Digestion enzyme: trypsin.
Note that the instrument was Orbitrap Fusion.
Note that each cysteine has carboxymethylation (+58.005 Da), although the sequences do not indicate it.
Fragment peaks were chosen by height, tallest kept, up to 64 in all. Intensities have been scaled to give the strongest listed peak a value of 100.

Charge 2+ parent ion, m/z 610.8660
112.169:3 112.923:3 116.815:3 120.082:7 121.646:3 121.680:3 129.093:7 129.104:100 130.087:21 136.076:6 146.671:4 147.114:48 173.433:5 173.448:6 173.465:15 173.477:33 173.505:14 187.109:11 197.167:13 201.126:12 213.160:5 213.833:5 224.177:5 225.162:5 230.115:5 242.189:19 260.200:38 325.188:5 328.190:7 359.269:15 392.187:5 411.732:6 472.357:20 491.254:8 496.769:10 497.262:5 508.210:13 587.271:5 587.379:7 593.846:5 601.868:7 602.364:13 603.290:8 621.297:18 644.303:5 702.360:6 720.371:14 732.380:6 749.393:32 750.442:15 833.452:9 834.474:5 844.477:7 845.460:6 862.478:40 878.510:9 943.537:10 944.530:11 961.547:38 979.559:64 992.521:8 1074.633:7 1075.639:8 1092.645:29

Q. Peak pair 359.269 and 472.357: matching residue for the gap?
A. The peaks are 113.088 apart, matching leucine or isoleucine (L/I) with residue mass 113.084.

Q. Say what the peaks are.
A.
* 147.11 = y1 +K
* 260.20 = y2 +I
* 359.27 = y3 +V
* 472.36 = y4 +I
* 587.38 = y5 +D
* 750.44 = y6 +Y
* 878.51 = y7 +Q
* 979.56 = y8 +T
* 1092.65 = y9 +L
* 242.19 = b2 +KL
* 749.39 = b6
* 862.48 = b7 +I
* 961.55 = b8 +V
* 1074.63 = b9 +I
* 129.10 = y1-H2O
* 130.09 = y1-NH3
* 224.18 = b2-H2O
* 225.16 = b2-NH3
* 943.54 = b8-H2O
* 601.87 = p-H2O 2+
* 602.36 = p-NH3 2+
* 213.16 = IV internal
* 230.12 = TQ internal
* 328.19 = DIV internal
* 392.19 = YDI internal
* 491.25 = YDIV internal
* 508.21 = TQYD internal
* 136.08 = Y immonium
* 1075.64 = b9 isotope

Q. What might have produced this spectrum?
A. KLTQYDIVIK [very high, 99%]